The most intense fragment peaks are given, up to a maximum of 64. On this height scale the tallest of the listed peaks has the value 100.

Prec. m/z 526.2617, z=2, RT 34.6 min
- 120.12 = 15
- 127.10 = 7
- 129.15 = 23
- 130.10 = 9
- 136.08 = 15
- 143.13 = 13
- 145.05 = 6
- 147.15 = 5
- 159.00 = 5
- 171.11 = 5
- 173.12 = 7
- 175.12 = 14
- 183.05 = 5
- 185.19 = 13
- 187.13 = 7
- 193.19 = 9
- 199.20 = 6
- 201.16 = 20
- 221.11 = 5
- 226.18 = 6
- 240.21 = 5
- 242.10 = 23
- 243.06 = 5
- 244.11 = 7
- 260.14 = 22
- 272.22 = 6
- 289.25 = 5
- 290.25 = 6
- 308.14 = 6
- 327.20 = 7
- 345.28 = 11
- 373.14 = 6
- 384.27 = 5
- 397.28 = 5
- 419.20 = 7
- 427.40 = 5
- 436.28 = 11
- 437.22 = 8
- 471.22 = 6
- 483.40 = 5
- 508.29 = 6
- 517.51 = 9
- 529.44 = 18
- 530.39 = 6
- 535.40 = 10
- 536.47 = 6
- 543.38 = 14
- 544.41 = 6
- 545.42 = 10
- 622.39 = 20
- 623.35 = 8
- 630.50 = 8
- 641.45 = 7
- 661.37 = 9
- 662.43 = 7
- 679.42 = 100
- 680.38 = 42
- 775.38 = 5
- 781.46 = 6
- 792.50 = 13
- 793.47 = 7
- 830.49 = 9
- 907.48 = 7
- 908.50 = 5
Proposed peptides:
- GSDIGSVFNR: 0.99
Elemental formula: C44H70N14O16 | Theoretical neutral mass: 1050.5094 Da | Backbone bonds with an ion: 8 of 9 | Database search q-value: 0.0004 | From protein: Arginine kinase (A0A913WVJ4) | Order not shown by the fragments: G1-S2
Assigned peaks:
* 679.42 = y6
* 680.38 = y6 isotope
* 242.10 = b3-H2O
* 260.14 = b3
* 622.39 = y5
* 120.12 = imm F
* 175.12 = y1
* 792.50 = y7
* 345.28 = a4
* 436.28 = y3
* 535.40 = y4
* 517.51 = parent-H2O^2+
* 661.37 = y6-H2O
* 623.35 = y5 isotope
* 793.47 = y7 isotope
* 419.20 = y3-NH3
* 127.10 = b2-H2O
* 907.48 = y8
* 272.22 = y2-NH3
* 145.05 = b2
* 373.14 = b4
* 775.38 = y7-NH3
* 289.25 = y2

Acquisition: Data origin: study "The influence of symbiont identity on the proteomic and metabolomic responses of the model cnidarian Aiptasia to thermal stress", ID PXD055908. Sample origin: Exaiptasia diaphana. Proteins were digested with trypsin. The mass spectrometer used was Orbitrap Fusion Lumos, with HCD as the fragmentation method. Fragment masses are of low resolution, good to about 0.5 m/z.